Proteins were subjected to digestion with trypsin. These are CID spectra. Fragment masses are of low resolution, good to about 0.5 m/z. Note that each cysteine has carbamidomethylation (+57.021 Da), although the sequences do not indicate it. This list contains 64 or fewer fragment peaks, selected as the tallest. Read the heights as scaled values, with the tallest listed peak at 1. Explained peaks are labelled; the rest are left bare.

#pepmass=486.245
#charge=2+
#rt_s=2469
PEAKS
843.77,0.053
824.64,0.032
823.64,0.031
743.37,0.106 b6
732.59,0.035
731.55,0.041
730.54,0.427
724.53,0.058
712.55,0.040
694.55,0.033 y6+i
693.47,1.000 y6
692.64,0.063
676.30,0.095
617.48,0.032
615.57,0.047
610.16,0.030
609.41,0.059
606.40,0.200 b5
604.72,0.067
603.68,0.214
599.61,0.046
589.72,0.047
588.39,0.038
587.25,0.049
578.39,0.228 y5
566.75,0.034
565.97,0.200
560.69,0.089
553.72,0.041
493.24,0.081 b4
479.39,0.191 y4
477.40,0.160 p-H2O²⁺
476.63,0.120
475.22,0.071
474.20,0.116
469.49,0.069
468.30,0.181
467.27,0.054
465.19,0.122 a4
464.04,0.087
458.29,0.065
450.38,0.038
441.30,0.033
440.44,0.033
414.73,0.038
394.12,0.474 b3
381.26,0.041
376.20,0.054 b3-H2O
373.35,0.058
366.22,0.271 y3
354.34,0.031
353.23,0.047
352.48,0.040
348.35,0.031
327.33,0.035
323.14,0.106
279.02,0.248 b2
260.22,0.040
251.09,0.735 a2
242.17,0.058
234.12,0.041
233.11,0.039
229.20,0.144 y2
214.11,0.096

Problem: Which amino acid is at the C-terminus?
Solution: L/I = leucine or isoleucine.

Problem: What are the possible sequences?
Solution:
- DYDVIHPL: 99%